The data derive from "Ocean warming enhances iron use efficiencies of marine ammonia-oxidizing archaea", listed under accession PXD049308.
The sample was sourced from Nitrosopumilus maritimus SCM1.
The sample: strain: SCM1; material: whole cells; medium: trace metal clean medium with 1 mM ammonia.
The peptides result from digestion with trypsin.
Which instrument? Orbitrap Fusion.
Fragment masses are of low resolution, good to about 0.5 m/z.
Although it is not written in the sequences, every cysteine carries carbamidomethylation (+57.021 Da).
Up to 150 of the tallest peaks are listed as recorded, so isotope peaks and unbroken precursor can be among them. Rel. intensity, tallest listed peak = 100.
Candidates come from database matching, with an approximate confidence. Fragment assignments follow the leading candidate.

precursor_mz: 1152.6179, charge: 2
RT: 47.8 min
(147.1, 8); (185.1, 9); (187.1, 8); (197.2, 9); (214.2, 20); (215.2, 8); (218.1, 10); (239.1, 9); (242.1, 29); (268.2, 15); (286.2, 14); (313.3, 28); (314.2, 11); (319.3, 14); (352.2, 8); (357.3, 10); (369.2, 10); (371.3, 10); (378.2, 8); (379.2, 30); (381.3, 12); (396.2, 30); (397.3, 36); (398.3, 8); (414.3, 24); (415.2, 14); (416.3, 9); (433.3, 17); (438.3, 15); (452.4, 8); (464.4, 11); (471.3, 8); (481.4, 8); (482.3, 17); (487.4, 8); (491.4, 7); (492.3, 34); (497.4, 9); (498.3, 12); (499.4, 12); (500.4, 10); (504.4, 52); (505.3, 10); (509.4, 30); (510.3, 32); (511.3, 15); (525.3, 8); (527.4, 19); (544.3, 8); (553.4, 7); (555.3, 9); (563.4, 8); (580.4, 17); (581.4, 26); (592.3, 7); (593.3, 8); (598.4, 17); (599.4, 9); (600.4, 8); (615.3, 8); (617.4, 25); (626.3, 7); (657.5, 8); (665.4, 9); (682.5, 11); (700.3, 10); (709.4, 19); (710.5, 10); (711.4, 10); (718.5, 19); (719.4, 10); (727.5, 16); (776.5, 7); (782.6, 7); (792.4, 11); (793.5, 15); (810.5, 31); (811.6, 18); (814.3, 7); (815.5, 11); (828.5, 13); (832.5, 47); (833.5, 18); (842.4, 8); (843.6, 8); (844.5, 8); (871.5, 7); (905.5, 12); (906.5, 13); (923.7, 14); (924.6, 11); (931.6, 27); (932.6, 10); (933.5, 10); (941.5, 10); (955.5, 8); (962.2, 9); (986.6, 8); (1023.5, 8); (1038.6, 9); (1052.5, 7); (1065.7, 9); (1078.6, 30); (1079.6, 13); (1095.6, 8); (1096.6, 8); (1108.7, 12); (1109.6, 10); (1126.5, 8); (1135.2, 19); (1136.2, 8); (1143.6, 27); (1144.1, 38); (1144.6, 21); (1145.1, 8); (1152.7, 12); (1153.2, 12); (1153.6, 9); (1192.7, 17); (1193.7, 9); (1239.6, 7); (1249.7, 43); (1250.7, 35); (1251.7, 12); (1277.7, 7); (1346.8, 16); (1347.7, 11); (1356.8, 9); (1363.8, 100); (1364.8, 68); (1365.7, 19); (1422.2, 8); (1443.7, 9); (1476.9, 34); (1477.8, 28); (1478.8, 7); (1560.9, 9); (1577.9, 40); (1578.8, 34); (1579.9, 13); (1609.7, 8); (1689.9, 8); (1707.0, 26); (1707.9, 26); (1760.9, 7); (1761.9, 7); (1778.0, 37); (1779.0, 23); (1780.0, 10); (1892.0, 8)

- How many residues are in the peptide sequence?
  Length: 22 residues.

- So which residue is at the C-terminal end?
  That is lysine (K).

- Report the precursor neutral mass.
  Mass (neutral) 2303.221 Da, computed as (m/z − 1.00728) × 2.

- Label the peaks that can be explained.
  147.1 y1+ +K, 218.1 y2+ +A, 319.3 y3+ +T, 433.3 y4+ +N, 504.4 y5+ +A, 617.4 y6+ +I, 718.5 y7+ +T, 832.5 y8+ +N, 931.6 y9+ +V, 1078.6 y10+ +F, 1192.7 y11+ +N, 1249.7 y12+ +G, 1363.8 y13+ +N, 682.5 y13++, 1476.9 y14+ +I, 1577.9 y15+ +T, 1707.0 y16+ +E, 1778.0 y17+ +A, 242.1 b2+ +QL, 313.3 b3+ +A, 414.3 b4+ +T, 527.4 b5+ +L, 598.4 b6+ +A, 727.5 b7+ +E, 828.5 b8+ +T, 941.5 b9+ +I, 815.5 y8-NH3+, 1346.8 y13-NH3+, 1689.9 y16-NH3+, 1760.9 y17-NH3+, 396.2 b4-H2O+, 397.3 b4-NH3+, 509.4 b5-H2O+, 510.3 b5-NH3+, 580.4 b6-H2O+, 581.4 b6-NH3+, 709.4 b7-H2O+, 810.5 b8-H2O+, 923.7 b9-H2O+, 1038.6 b10-NH3+, 1095.6 b11-NH3+, 1356.8 b13-NH3+, 214.2 a2+, 1144.1 p-H2O++, 398.3 b4-NH3+ 13C, 505.3 y5+ 13C, 719.4 y7+ 13C, 833.5 y8+ 13C, 932.6 y9+ 13C, 1079.6 y10+ 13C, 1193.7 y11+ 13C, 1250.7 y12+ 13C, 1347.7 y13-NH3+ 13C, 1364.8 y13+ 13C, 1477.8 y14+ 13C, 1578.8 y15+ 13C, 1707.9 y16+ 13C, 1761.9 y17-NH3+ 13C, 1779.0 y17+ 13C

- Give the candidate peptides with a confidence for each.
  * QLATLAETINGNFVNTIANTAK: near certain

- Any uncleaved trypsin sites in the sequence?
  None.

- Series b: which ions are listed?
  b2, b3, b4, b5, b6, b7, b8 and b9.

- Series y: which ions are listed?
  y1, y2, y3, y4, y5, y6, y7, y8, y9, y10, y11, y12, y13, y14, y15, y16 and y17.